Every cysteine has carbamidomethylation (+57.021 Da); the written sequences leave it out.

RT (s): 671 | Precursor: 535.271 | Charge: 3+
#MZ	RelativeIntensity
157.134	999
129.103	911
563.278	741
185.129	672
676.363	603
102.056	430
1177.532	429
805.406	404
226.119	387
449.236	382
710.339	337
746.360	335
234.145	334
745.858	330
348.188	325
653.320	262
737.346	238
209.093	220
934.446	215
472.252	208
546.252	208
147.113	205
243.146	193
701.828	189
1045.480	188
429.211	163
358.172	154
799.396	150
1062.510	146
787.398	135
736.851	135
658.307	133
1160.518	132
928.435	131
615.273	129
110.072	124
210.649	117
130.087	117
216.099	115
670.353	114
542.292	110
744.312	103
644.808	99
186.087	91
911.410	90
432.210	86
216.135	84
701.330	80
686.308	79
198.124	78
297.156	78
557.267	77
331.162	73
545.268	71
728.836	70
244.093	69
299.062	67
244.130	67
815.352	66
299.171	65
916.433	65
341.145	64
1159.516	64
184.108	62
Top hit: LANKDQEELNTNSK [high]
Elemental formula: C65H110N20O27
Matched intensity: 85%
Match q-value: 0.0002
Protein: Uncharacterized protein LOC116297793 (LOC116297793, A0A6P8IB26)
Protein positions: 97-110
Stretches of unproven order: none
Explained peaks: [(102.056, "immonium E"), (129.103, "y1-18"), (130.087, "y1-17"), (147.113, "y1"), (157.134, "a2"), (185.129, "b2"), (186.087, "AN internal"), (216.099, "NT internal"), (216.135, "y2-18"), (234.145, "y2"), (243.146, "NK internal"), (244.093, "DQ internal"), (244.130, "KD internal"), (299.171, "b3"), (331.162, "y3-17"), (348.188, "y3"), (358.172, "NKD internal"), (429.211, "ANKD internal"), (432.210, "y4-17"), (449.236, "y4"), (542.292, "b5"), (545.268, "y5-18"), (546.252, "y5-17"), (563.278, "y5"), (644.808, "y11-17^2"), (653.320, "y11^2"), (670.353, "b6"), (676.363, "y6"), (701.330, "y12-18^2"), (701.828, "y12-17^2"), (710.339, "y12^2"), (736.851, "y13-18^2"), (737.346, "y13-17^2"), (745.858, "y13^2"), (746.360, "y13^2 isotope"), (787.398, "y7-18"), (799.396, "b7"), (805.406, "y7"), (911.410, "b8-17"), (916.433, "y8-18"), (928.435, "b8"), (934.446, "y8"), (1045.480, "y9-17"), (1062.510, "y9"), (1159.516, "y10-18"), (1160.518, "y10-17"), (1177.532, "y10")]

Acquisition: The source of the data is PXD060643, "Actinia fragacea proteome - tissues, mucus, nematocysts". The sample was prepared from Actinia fragacea. The sample: extract: SDT buffer protein extract, trypsin digest. Protein digestion was performed with trypsin. The spectra come from Q Exactive HF, and fragmentation was by HCD.